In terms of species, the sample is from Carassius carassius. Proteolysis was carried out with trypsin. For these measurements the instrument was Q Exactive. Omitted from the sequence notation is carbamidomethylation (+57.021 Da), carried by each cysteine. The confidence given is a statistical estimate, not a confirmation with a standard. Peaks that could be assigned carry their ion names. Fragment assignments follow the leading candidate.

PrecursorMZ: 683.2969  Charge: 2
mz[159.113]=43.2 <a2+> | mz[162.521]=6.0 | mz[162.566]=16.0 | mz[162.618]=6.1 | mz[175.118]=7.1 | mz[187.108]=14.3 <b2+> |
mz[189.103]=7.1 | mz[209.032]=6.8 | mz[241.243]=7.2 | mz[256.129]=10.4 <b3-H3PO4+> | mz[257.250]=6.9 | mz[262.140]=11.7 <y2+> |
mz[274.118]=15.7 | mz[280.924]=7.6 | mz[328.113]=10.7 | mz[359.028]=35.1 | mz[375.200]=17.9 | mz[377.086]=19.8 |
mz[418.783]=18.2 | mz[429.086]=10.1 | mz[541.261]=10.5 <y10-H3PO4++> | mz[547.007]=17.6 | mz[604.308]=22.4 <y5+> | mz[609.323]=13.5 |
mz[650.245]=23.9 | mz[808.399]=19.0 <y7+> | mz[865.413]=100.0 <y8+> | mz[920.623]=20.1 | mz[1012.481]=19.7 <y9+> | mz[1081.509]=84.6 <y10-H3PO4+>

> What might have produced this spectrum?
SVS(ph)FGGFGWVDK
Conf.: almost certain, 99%
Runners-up: nothing close

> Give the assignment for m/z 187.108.
m/z 187.108: b2+, the first 2 residues (SV), charge 1+.